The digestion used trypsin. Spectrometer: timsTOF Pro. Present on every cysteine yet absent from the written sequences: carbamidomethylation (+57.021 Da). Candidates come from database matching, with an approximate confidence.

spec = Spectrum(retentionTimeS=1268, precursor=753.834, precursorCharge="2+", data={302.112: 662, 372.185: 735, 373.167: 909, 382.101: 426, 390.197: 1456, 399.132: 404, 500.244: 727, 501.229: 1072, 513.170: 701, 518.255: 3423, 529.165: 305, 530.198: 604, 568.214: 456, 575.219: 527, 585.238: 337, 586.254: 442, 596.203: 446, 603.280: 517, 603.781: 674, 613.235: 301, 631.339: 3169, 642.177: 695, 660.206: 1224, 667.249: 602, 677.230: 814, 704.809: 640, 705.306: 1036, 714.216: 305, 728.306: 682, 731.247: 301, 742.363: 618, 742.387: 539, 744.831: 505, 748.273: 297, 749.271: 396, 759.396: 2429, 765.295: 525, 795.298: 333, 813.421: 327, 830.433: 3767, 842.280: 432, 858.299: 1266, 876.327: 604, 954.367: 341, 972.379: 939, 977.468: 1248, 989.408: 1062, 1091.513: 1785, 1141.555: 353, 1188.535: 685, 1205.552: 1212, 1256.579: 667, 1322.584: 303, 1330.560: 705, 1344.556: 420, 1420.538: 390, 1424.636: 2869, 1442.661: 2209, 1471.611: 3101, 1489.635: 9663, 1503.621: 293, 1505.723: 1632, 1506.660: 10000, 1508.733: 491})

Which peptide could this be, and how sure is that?
WDNNM(ox)AQIQQDK
Confidence: 99%

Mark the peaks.
y_3+ 390.197, y_4+ 518.255, y_5+ 631.339, y_6+ 759.396, y_7+ 830.433, y_8+ 977.468, y_9+ 1091.513, y_10+ 1205.552, y_10++ 603.280, b_2+ 302.112, b_4+ 530.198, b_5+ 677.230, b_6+ 748.273, b_7+ 876.327, b_8+ 989.408, y_3-H2O+ 372.185, y_3-NH3+ 373.167, y_4-H2O+ 500.244, y_4-NH3+ 501.229, y_6-NH3+ 742.363, y_10-CH4SO+ 1141.555, y_10-NH3+ 1188.535, y_11-CH4SO+ 1256.579, b_3-NH3+ 399.132, b_4-NH3+ 513.170, b_5-CH4SO+ 613.235, b_5-NH3+ 660.206, b_6-NH3+ 731.247, b_8-NH3+ 972.379, p-H2O++ 744.831, p+ 1506.660, y_10++ isotope 603.781